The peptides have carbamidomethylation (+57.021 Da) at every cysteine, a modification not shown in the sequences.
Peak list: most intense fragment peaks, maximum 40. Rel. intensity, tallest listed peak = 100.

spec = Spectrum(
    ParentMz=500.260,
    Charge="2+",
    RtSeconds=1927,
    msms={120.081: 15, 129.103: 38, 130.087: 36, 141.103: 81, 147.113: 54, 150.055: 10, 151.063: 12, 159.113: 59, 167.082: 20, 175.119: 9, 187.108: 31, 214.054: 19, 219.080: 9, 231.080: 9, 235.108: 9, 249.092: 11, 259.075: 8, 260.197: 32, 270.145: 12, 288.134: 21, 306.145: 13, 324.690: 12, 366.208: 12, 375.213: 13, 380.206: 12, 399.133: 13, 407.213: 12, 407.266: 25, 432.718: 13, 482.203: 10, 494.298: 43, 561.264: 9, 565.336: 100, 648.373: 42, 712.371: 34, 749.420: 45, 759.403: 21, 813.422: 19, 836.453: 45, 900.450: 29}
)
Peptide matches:
  VSTM(ox)ASFLK, probability 90%
Elemental formula: C44H74N10O14S
Intensity explained: 74%
Backbone bonds with an ion: 8 of 8
Protein's organism: Homo sapiens
Marked peaks: F immonium 120.08, y1-H2O 129.10, y1-NH3 130.09, y1 147.11, a2 159.11, b2 187.11, internal M(ox)A 219.08, internal TM(ox)-H2O 231.08, internal SF 235.11, internal TM(ox) 249.09, y2 260.20, b3-H2O 270.15, internal ASF-H2O 288.13, internal ASF 306.15, y7-CH4SO++ 375.21, y7++ 407.21, y3 407.27, y4 494.30, y5 565.34, y6-CH4SO 648.37, y6 712.37, y7-CH4SO 749.42, y7 813.42, y8-CH4SO 836.45, y8 900.45

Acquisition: Organism of origin: Homo sapiens. Fragmentation technique: HCD.